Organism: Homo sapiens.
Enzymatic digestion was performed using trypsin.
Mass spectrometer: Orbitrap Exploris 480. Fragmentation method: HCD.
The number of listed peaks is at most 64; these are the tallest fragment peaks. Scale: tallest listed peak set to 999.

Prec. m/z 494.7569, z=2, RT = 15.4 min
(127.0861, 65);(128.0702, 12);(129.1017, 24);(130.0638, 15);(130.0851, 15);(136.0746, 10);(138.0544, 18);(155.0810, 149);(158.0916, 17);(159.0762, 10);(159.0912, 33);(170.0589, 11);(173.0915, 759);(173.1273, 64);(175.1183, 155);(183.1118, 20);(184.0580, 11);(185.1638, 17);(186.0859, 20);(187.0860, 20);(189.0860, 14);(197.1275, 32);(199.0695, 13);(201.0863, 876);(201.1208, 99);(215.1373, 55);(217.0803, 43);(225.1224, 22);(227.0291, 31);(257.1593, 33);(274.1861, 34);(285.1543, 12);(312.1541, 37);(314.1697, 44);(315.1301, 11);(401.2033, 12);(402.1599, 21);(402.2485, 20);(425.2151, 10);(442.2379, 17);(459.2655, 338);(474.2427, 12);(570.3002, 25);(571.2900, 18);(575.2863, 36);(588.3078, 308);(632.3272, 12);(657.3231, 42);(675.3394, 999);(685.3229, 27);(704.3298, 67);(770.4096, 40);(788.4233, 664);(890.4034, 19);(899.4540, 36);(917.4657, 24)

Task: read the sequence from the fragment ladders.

The neutral mass calculated from the precursor m/z 494.7569 and charge 2+ is 987.499 Da.

From a start of water plus a proton (19.018), the y ions read from the C-terminal end:
y1 175.1183: +156.1005 = R
y2 274.1861: +99.0678 = V
y3 402.2485: +128.0624 = Q
y4 459.2655: +57.0170 = G
y5 588.3078: +129.0423 = E
y6 675.3394: +87.0316 = S
y7 788.4233: +113.0839 = L/I
y8 917.4657: +129.0424 = E
Delta mass, final y ion to intact peptide (MH+): 71.04 = A

The b series goes from the N-terminus, and its starting value is a proton (1.007):
b2 201.0863: +200.0790 = a gap consistent with A + E
b3 314.1697: +113.0834 = L/I
b4 401.2033: +87.0336 = S

The matching sequence is AELSEGQVR, which has a calculated mass of 987.499 Da. Note that the steps do not separate L from I.

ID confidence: very strong
Identified fragments: [(158.0916, "y1-NH3"), (173.0915, "a2"), (173.1273, "internal-LS-CO"), (175.1183, "y1"), (183.1118, "internal-LS-H2O"), (186.0859, "internal-GQ"), (189.0860, "internal-SE-CO"), (199.0695, "internal-SE-H2O"), (201.0863, "b2"), (201.1208, "internal-LS"), (217.0803, "internal-SE"), (257.1593, "y2-NH3"), (274.1861, "y2"), (285.1543, "internal-GQV"), (314.1697, "b3"), (315.1301, "internal-EGQ"), (401.2033, "b4"), (402.1599, "internal-SEGQ"), (402.2485, "y3"), (442.2379, "y4-NH3"), (459.2655, "y4"), (570.3002, "y5-H2O"), (588.3078, "y5"), (657.3231, "y6-H2O"), (675.3394, "y6"), (770.4096, "y7-H2O"), (788.4233, "y7"), (899.4540, "y8-H2O"), (917.4657, "y8")]